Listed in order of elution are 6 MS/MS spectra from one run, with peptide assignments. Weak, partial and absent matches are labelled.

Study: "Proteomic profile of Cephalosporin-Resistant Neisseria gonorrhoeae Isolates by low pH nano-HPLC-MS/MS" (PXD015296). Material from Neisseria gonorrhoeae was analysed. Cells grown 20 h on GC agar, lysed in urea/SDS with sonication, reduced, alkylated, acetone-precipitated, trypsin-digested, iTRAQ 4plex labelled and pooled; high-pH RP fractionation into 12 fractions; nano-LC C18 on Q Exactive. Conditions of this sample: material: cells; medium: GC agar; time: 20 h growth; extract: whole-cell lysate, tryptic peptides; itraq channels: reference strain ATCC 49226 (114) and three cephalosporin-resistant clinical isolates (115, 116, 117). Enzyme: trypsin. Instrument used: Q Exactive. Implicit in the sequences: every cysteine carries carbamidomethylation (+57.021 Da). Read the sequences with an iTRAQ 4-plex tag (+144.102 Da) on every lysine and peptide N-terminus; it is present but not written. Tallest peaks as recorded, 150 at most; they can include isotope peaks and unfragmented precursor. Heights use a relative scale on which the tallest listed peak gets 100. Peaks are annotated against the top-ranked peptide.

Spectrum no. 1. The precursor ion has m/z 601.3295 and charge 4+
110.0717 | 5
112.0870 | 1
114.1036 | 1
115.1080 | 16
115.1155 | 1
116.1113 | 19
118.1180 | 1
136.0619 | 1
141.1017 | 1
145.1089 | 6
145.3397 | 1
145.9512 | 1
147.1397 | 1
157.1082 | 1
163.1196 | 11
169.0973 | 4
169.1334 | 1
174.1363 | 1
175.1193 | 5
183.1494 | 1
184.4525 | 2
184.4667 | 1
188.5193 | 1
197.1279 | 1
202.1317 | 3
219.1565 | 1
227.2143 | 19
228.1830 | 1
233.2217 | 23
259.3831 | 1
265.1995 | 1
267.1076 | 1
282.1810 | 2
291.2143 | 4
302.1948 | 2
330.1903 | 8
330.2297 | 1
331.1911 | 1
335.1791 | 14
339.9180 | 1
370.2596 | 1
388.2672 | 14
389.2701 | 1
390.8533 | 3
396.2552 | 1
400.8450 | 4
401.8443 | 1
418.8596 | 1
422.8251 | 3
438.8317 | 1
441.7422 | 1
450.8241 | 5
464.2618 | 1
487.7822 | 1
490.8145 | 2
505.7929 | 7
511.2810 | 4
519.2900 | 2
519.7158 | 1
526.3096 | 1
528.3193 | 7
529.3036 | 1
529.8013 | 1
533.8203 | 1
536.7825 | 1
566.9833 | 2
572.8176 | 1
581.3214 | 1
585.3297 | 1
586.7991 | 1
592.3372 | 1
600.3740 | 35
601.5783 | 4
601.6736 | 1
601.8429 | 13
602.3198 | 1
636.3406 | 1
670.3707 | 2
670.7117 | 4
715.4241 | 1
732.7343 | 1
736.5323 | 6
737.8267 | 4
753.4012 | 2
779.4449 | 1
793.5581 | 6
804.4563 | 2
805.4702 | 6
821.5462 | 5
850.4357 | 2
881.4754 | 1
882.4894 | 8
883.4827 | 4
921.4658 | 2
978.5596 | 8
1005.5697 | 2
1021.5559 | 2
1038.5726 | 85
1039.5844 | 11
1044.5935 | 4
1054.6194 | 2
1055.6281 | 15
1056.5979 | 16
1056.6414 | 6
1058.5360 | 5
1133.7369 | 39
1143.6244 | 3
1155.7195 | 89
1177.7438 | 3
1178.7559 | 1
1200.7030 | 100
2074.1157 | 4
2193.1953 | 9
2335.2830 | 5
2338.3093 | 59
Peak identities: 291.2143 is y1+ +K, 388.2672 is y2+ +P, 396.2552 is y4++ +MK, 202.1317 is b1+ +G, 330.1903 is b2+ +Q, 526.3096 is b4+ +PV, 1044.5935 is b7+ +M(ox)VK, 370.2596 is y2-H2O+, 636.3406 is b9-NH3++, 174.1363 is a1+, 302.1948 is a2+, 585.3297 is parent-CH4SO++++, 110.0717 is immonium H, 145.1089 is intact tag, 114.1036 is reporter, 115.1080 is reporter, 115.1155 is reporter, 116.1113 is reporter, 331.1911 is b2+ M+1, 389.2701 is y2+ M+1
First choice: GQPVM(ox)VKDEHGEMKPK
Match confidence: 0.45
Runners-up: GQPVMVKDEHGEM(ox)KPK, probability 0.45
The site of the modification is ambiguous.

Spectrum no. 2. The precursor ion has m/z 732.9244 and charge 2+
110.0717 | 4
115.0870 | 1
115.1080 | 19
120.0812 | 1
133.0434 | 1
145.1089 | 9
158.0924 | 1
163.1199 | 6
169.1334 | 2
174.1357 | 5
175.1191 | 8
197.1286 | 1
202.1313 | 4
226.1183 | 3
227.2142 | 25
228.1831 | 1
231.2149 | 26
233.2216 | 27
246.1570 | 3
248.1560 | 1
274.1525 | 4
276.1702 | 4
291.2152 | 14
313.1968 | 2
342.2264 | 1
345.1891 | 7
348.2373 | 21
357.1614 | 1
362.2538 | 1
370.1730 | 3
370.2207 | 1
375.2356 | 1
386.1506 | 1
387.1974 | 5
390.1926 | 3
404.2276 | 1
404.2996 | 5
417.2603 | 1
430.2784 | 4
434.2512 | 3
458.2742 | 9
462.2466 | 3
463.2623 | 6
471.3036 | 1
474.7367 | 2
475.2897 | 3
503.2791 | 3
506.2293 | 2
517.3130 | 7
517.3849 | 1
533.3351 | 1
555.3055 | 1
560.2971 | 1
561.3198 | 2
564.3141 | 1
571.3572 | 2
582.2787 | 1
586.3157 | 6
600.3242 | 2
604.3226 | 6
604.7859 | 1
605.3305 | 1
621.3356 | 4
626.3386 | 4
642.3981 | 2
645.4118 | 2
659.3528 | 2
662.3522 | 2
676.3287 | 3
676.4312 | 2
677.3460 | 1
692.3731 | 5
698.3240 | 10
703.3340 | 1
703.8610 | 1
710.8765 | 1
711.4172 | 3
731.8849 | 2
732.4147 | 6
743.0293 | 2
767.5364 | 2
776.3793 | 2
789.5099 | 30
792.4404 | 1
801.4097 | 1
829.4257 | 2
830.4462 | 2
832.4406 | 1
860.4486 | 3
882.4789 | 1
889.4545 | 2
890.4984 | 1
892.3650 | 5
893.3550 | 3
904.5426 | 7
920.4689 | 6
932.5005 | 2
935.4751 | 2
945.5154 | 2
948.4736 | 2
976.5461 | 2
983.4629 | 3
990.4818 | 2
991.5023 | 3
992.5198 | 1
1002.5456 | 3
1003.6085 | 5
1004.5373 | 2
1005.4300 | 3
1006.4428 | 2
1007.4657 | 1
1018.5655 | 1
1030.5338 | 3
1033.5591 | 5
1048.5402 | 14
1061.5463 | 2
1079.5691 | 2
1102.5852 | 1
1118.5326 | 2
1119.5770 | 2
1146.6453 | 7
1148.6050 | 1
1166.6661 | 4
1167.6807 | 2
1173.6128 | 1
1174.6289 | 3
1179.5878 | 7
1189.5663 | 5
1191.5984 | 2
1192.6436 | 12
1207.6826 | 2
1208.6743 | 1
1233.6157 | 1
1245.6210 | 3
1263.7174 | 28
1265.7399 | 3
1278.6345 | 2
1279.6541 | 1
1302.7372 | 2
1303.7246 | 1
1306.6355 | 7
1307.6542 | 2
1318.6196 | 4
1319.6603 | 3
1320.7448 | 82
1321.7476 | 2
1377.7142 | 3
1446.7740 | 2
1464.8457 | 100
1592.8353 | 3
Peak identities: nothing assigned
First choice: no peptide assigned

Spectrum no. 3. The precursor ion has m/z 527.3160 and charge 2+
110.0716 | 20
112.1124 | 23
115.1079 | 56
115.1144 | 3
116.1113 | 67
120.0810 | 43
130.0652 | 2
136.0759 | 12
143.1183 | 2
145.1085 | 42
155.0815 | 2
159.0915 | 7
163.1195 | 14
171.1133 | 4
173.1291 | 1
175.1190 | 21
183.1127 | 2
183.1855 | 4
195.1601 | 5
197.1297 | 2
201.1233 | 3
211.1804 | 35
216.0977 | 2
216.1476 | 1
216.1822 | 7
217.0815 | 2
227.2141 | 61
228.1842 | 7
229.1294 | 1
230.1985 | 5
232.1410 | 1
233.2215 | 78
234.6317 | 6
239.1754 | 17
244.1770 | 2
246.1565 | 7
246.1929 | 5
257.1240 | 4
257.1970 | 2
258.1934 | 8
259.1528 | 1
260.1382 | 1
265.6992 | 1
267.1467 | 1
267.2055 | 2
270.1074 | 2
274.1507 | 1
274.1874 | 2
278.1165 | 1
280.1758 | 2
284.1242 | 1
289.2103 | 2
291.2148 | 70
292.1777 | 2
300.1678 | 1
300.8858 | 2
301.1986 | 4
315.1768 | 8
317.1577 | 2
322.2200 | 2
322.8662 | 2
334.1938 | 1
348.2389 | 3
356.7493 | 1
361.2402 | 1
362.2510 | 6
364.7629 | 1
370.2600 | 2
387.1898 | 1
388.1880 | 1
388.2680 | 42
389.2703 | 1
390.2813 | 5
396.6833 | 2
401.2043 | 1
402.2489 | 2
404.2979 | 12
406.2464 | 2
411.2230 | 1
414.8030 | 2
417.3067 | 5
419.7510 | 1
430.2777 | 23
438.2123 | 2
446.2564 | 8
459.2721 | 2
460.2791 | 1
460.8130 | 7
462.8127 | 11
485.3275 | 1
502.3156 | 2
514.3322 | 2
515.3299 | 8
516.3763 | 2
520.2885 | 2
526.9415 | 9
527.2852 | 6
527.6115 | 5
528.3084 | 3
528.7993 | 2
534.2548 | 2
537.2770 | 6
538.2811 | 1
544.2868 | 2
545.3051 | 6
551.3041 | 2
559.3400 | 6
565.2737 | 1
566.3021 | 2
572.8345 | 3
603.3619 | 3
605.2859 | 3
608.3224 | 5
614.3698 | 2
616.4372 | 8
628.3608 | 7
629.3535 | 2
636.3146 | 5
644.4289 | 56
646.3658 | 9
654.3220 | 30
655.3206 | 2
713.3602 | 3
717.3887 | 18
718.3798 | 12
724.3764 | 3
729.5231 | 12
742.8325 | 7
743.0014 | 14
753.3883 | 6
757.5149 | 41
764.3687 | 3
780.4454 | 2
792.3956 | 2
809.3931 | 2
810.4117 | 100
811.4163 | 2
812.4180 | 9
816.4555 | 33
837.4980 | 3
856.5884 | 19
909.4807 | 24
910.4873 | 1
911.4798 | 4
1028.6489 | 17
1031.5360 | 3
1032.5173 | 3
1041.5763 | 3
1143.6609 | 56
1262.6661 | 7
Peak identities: nothing assigned
First choice: unassigned

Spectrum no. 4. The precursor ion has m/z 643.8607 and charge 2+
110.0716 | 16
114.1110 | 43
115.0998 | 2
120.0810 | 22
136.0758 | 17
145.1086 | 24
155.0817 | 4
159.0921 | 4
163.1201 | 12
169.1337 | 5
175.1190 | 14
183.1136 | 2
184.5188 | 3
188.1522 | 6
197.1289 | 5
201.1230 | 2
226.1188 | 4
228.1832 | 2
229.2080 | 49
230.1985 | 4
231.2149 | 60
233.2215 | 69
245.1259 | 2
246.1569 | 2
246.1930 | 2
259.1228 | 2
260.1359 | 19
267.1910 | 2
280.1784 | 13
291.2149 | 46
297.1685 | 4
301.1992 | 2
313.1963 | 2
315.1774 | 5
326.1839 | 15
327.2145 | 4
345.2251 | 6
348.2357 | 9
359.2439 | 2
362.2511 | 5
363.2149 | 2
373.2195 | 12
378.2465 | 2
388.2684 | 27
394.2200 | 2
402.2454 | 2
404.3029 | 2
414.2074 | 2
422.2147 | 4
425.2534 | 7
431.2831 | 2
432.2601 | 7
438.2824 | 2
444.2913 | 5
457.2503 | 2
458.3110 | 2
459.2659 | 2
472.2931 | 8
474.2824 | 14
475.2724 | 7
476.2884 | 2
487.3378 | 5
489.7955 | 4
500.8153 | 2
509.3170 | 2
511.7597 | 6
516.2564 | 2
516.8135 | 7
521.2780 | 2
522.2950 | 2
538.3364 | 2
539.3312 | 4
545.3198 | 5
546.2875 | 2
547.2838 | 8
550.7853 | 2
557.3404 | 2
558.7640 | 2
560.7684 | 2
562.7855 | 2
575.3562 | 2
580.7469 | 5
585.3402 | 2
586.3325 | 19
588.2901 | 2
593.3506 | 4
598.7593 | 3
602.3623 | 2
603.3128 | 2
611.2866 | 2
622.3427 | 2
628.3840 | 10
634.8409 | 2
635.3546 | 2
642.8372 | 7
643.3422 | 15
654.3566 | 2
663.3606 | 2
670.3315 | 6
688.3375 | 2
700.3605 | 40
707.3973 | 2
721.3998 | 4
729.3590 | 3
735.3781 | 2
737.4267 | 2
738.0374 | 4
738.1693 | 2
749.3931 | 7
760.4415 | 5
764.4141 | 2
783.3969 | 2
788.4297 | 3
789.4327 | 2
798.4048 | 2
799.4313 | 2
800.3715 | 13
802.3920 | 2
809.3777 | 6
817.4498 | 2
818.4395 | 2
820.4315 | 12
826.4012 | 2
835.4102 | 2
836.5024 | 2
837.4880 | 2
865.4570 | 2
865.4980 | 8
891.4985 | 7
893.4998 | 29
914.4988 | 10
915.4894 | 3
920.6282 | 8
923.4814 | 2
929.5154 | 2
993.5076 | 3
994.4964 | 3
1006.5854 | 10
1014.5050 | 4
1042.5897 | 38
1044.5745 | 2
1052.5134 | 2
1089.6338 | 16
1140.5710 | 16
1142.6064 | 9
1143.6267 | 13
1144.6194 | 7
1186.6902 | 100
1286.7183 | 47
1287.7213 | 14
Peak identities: nothing assigned
First choice: unassigned

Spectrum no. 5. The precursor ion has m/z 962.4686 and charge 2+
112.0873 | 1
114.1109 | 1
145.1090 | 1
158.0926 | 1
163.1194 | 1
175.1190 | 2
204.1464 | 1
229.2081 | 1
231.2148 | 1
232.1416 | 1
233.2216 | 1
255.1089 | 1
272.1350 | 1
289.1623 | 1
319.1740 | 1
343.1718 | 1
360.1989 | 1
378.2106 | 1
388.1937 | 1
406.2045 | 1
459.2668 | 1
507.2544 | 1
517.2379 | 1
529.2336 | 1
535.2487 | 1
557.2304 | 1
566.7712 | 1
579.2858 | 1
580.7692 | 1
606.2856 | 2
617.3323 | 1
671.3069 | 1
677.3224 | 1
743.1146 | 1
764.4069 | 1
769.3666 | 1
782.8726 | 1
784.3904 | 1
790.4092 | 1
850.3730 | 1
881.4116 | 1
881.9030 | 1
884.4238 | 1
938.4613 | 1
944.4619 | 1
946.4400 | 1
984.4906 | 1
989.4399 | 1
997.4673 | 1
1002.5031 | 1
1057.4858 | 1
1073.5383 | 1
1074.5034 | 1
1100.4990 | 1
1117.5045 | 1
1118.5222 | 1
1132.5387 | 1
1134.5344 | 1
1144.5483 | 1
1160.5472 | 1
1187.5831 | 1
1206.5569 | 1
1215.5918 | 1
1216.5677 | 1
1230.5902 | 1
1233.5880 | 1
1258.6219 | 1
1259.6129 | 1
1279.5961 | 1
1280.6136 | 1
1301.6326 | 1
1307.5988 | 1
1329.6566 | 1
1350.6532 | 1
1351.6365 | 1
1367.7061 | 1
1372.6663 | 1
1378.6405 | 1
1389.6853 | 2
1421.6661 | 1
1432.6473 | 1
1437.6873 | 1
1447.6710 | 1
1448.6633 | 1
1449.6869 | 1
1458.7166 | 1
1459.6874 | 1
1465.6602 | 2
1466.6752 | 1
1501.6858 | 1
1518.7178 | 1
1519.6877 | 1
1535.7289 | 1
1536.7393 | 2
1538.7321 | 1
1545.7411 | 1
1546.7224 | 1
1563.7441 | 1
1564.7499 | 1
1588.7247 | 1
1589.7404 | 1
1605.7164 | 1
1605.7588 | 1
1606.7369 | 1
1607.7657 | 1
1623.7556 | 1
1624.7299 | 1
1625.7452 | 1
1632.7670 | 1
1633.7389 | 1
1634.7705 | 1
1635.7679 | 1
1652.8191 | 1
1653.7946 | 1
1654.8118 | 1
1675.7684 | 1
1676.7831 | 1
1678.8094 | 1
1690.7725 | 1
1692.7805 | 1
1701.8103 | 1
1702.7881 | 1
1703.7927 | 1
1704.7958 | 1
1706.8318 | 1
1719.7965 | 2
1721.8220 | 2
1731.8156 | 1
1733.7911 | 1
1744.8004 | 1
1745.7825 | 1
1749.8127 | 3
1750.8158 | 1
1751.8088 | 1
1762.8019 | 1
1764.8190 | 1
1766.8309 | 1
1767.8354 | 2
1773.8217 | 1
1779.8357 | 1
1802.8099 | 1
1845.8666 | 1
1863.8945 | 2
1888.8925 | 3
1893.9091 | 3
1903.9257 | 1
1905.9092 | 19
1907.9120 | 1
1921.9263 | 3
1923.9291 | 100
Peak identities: nothing assigned
First choice: not identified

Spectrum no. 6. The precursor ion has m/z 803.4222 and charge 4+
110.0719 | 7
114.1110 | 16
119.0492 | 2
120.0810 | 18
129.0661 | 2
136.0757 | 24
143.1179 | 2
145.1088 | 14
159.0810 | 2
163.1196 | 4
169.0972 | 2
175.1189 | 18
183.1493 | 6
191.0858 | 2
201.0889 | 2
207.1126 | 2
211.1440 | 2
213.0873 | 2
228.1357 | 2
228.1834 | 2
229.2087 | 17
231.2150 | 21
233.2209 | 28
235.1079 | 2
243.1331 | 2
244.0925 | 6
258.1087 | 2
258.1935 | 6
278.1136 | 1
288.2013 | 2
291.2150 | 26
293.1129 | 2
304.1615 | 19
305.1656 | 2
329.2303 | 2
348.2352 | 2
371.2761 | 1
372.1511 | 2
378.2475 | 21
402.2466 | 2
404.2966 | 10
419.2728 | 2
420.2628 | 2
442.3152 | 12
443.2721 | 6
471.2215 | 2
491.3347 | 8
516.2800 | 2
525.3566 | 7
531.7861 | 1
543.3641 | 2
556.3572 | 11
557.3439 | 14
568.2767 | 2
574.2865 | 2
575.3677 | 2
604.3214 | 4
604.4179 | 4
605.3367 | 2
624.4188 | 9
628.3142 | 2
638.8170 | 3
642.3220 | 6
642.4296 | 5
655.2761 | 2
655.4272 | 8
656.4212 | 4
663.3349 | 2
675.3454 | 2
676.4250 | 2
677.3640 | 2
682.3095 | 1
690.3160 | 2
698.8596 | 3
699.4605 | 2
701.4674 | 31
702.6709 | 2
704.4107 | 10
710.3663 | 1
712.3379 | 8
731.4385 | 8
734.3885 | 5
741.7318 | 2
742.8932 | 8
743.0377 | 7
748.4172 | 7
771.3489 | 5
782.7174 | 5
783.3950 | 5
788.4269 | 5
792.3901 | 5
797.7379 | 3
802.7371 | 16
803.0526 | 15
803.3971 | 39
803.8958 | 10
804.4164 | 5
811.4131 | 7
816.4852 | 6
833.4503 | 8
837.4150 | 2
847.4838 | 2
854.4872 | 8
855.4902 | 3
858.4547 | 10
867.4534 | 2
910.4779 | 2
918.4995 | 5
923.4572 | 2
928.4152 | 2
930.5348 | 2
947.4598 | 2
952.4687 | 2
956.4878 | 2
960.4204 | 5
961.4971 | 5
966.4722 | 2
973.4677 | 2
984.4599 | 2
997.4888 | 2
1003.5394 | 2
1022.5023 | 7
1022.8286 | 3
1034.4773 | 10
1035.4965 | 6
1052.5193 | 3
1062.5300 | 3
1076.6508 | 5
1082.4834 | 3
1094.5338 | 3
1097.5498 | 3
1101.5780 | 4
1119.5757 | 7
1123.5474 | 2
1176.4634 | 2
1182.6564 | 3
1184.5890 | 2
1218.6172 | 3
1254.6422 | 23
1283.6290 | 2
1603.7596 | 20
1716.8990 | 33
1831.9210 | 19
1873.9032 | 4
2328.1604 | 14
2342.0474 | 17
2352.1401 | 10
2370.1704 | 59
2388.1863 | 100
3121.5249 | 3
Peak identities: nothing assigned
First choice: no confident match
Several fragments fit a peptide of similar m/z: IALDFEQTGISMDQQVLEYADPLLSK (4+), giving 291.2150 is y1+, 329.2303 is b2+, 378.2475 is y2+, 442.3152 is b3+, 491.3347 is y3+, 557.3439 is b4+, 604.4179 is y4+, 701.4674 is y5+, 704.4107 is b5+, 833.4503 is b6+, 1119.5757 is b9+